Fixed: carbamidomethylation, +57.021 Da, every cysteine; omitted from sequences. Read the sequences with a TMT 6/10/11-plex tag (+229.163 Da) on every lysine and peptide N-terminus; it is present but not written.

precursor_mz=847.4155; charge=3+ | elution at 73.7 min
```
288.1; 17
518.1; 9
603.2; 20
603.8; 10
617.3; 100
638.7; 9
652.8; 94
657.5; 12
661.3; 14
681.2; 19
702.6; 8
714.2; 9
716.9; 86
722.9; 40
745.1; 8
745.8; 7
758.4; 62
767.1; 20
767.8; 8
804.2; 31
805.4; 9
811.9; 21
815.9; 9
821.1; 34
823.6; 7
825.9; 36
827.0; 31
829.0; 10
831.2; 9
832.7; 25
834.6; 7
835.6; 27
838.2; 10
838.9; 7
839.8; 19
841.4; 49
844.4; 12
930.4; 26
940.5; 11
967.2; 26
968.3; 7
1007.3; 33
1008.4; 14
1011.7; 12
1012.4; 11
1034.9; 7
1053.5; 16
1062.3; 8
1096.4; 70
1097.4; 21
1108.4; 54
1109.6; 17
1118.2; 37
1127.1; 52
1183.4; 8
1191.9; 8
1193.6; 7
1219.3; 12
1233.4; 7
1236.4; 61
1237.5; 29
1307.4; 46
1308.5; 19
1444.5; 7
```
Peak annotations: [(288.1, "y2"), (518.1, "y4"), (681.2, "y5"), (844.4, "y6"), (1007.3, "y7"), (1108.4, "y8"), (1236.4, "y9"), (1307.4, "y10"), (1444.5, "y11"), (722.9, "y11²⁺"), (1034.9, "y16²⁺"), (804.2, "b5"), (967.2, "b6"), (1096.4, "b7"), (1233.4, "b8"), (617.3, "b8²⁺"), (652.8, "b9²⁺"), (716.9, "b10²⁺"), (767.1, "b11²⁺"), (930.4, "b13²⁺"), (1011.7, "b14²⁺"), (1062.3, "b15²⁺"), (1127.1, "b16²⁺"), (1183.4, "b17²⁺"), (758.4, "b11-H2O²⁺"), (839.8, "b12-H2O²⁺"), (1053.5, "b15-H2O²⁺"), (714.2, "y11-NH3²⁺ or y11-H2O²⁺"), (841.4, "parent-H2O³⁺"), (805.4, "b5+i"), (968.3, "b6+i"), (1008.4, "y7+i"), (1097.4, "b7+i"), (1109.6, "y8+i"), (1237.5, "y9+i"), (1308.5, "y10+i")]
ID: LENAFYEHAQTYYYTEIR
Match probability: 0.99
Other possibilities: nothing close
Precursor mass error: +1.0 ppm
Explained intensity: 73%
Backbone bonds with an ion: 14 of 17
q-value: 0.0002
Order not shown by the fragments: L1-E2, N3-F5

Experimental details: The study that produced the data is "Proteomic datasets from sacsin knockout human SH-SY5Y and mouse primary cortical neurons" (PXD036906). Species sampled: Mus musculus. Proteolysis was carried out with trypsin. The fragments were produced by CID. Fragments were measured at unit resolution, so match them within 0.5 m/z.